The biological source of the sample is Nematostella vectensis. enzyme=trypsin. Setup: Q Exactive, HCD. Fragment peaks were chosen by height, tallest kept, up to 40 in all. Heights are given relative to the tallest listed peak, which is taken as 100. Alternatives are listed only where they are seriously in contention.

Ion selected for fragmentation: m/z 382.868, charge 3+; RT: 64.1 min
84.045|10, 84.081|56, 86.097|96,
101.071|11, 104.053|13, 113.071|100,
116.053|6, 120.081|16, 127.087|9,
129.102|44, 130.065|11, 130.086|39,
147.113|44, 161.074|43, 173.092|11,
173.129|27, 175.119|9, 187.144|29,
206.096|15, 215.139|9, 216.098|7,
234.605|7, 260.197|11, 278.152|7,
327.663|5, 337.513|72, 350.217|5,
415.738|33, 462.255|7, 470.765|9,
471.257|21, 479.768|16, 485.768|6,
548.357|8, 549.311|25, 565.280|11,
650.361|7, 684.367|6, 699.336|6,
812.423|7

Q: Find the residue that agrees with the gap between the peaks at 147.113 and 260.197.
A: The peaks are 113.084 apart, matching leucine or isoleucine (L/I) with residue mass 113.084.

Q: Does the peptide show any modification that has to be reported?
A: Yes. Modification(s): carbamidomethylation on the N-terminus.

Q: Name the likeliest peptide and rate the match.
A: [Carbamidomethyl]-MQMRPWLK (85%) / another sequence or form (15%)

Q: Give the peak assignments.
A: imm. Q-NH3 (84.045), imm. K-NH3 (84.081), imm. L/I (86.097), imm. Q (101.071), imm. M (104.053), y1-H2O (129.102), y1-NH3 (130.086), y1 (147.113), a1 (161.074), y2 (260.197), y5^2 (350.217), y6^2 (415.738), y7-NH3^2 (471.257), y7^2 (479.768)

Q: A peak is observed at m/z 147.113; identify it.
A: The ion y1 gives the peak at m/z 147.113; it corresponds to the last residue (K), charge 1+.

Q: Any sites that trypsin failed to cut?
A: Missed cleavages: none.